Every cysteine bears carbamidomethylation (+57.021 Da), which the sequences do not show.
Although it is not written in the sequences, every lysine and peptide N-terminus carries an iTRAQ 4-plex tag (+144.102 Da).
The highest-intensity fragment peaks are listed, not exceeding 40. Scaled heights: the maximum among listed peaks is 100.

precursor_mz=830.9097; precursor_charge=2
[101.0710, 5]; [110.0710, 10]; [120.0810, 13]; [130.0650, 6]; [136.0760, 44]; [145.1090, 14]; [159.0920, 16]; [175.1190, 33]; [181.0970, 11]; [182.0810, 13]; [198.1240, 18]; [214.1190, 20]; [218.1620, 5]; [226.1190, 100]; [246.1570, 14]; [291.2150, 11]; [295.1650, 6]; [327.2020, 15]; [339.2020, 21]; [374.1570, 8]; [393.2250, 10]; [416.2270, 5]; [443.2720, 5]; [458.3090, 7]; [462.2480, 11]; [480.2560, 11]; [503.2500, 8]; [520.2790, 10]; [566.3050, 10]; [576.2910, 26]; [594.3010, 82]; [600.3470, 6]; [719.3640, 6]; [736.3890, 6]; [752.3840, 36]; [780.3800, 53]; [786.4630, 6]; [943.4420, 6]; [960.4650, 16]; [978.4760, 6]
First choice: TFSNWPTYPQLY (confidence 99%)
PTMs: only the fixed ones | Chemical formula: C78[13C]3H109N16[15N]O21 | Monoisotopic mass: 1659.8055 Da | Precursor mass error: -0.4 ppm | Protein match: Glutaredoxin-3 (Glrx3, Q9CQM9) | Residues: 297-308 | Specificity: one end was not made by the enzyme | Residues whose order the peaks leave open: P6-T7, P9-Q10
Fragment annotation: 226.12 -> PQ internal, 594.30 -> b4, 780.38 -> b5, 136.08 -> immonium Y, 752.38 -> a5, 576.29 -> b4-18, 339.20 -> PQL internal, 198.12 -> PQ-28 internal, 960.47 -> b7-18, 159.09 -> immonium W, 145.11 -> cleaved tag, 246.16 -> b1, 120.08 -> immonium F, 182.08 -> y1, 462.25 -> b3-18, 480.26 -> b3, 393.23 -> b2, 520.28 -> y4, 566.31 -> a4, 503.25 -> y4-17, 295.17 -> y2, 978.48 -> b7, 101.07 -> immonium Q, 218.16 -> a1

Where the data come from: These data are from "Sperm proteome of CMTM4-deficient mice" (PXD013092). The material is from Mus musculus. Conditions of this sample: material: sperm; itraq mix: Cmtm4 knockout and wild type. Digest: trypsin. Mass spectrometer used: Q Exactive.